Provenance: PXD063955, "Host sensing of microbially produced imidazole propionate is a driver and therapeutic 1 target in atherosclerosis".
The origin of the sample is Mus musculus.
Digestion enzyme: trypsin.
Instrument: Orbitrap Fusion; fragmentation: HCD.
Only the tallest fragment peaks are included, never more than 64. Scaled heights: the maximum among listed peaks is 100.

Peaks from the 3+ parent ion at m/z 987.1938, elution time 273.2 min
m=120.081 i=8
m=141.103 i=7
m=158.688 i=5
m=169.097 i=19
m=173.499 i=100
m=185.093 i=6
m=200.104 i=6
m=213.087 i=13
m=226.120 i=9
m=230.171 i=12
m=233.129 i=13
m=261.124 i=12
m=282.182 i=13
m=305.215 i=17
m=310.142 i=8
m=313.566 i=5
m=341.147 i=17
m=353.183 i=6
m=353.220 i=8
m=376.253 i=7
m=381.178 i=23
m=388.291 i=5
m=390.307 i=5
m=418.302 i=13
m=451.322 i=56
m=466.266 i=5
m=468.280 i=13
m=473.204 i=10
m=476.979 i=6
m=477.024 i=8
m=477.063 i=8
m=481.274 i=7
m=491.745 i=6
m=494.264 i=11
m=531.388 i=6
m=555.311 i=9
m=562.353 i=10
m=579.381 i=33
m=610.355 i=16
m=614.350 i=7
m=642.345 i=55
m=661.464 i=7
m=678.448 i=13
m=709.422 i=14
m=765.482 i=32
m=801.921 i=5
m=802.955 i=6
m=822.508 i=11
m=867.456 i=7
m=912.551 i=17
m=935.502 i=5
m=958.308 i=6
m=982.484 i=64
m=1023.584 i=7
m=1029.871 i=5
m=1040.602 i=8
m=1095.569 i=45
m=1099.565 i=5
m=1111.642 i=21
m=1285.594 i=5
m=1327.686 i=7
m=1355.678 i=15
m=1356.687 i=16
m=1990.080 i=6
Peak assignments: 120.081 (Imm-F) | 141.103 (PA-CO internal) | 169.097 (PA internal) | 185.093 (SP internal) | 200.104 (AQ internal) | 213.087 (PD internal) | 226.120 (PQ internal) | 233.129 (PY-CO internal) | 261.124 (PY internal) | 282.182 (PAI internal) | 305.215 (tag ion) | 310.142 (PDP internal) | 341.147 (PQD internal) | 353.220 (PAIA internal) | 381.178 (PDPA internal) | 451.322 (y1+) | 468.280 (b1+) | 473.204 (PYPD internal) | 494.264 (PDPAI internal) | 555.311 (b2+) | 562.353 (y2-NH3+) | 579.381 (y2+) | 614.350 (a3+) | 642.345 (b3+) | 678.448 (y3+) | 765.482 (y4+) | 802.955 (y12++) | 867.456 (b5+) | 912.551 (y5+) | 982.484 (b6+) | 1023.584 (y6-NH3+) | 1040.602 (y6+) | 1095.569 (b7+) | 1111.642 (y7+) | 1327.686 (a9+) | 1355.678 (b9+) | 1356.687 (b9+ 13C)
Sequence: [+304.2071]-YSSPQDLPYPDPAIAQFSVQK[+304.2071], 99%
Precursor error: -1.0 ppm
Matched intensity: 69%
Cleavages seen: 14 of 20
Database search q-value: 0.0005
Species: Mus musculus
Specificity: one end was not made by the enzyme